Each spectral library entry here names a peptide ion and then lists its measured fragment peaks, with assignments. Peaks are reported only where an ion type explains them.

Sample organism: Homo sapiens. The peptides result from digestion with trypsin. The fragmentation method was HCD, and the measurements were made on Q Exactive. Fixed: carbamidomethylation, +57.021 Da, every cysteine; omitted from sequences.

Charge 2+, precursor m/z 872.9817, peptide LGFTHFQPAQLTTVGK
110.071 : 29.3% = Imm-H
129.102 : 21.2% = y1-H2O
130.085 : 17.5% = y1-NH3
147.113 : 25.3% = y1
186.124 : 18.6% = y2-H2O
204.135 : 86.2% = y2
303.203 : 37.5% = y3
404.250 : 42.0% = y4
505.297 : 33.3% = y5
528.290 : 41.6% = a5
538.275 : 21.4% = b5-H2O
556.290 : 36.5% = b5
564.284 : 46.5% = b10^2+
620.827 : 19.2% = b11^2+
663.864 : 43.7% = y12^2+
675.362 : 22.6% = a6
703.355 : 47.9% = b6
712.864 : 26.5% = b13-H2O^2+
714.382 : 31.8% = y13^2+
831.421 : 75.7% = b7
863.962 : 22.0% = p-H2O^2+
914.529 : 100.0% = y9
1025.560 : 25.4% = y10-NH3
1042.578 : 30.1% = y10
1127.562 : 28.0% = b10
1189.648 : 43.9% = y11
1240.649 : 26.2% = b11
Certainty: 99%